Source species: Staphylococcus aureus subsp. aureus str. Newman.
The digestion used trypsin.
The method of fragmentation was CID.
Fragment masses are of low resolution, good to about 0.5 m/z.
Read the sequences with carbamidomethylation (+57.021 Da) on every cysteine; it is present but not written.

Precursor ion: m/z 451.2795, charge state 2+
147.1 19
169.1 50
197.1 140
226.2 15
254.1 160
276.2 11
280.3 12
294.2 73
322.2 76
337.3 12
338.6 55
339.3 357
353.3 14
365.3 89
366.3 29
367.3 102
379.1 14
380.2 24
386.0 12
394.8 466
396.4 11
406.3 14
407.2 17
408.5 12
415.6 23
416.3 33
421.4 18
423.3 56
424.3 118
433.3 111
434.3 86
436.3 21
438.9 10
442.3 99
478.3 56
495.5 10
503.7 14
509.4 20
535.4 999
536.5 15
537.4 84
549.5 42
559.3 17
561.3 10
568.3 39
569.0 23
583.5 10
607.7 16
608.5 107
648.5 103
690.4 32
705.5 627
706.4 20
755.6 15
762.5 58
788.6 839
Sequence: (+26.02)-IGGIGLAFK [weak, 50%]
Peak labels:
147.1 19 ?
169.1 50 a2
197.1 140 b2
226.2 15 ?
254.1 160 b3
276.2 11 ?
280.3 12 ?
294.2 73 y2
322.2 76 ?
337.3 12 ?
338.6 55 ?
339.3 357 a4
353.3 14 ?
365.3 89 y3
366.3 29 y3 13C
367.3 102 b4
379.1 14 ?
380.2 24 ?
386.0 12 ?
394.8 466 ?
396.4 11 ?
406.3 14 ?
407.2 17 ?
408.5 12 ?
415.6 23 ?
416.3 33 ?
421.4 18 ?
423.3 56 ?
424.3 118 b5
433.3 111 ?
434.3 86 ?
436.3 21 ?
438.9 10 ?
442.3 99 precursor-18^2+
478.3 56 y4
495.5 10 ?
503.7 14 ?
509.4 20 a6
535.4 999 y5
536.5 15 y5 13C
537.4 84 b6
549.5 42 ?
559.3 17 ?
561.3 10 ?
568.3 39 ?
569.0 23 ?
583.5 10 ?
607.7 16 ?
608.5 107 b7
648.5 103 y6
690.4 32 ?
705.5 627 y7
706.4 20 y7 13C
755.6 15 ?
762.5 58 y8
788.6 839 ?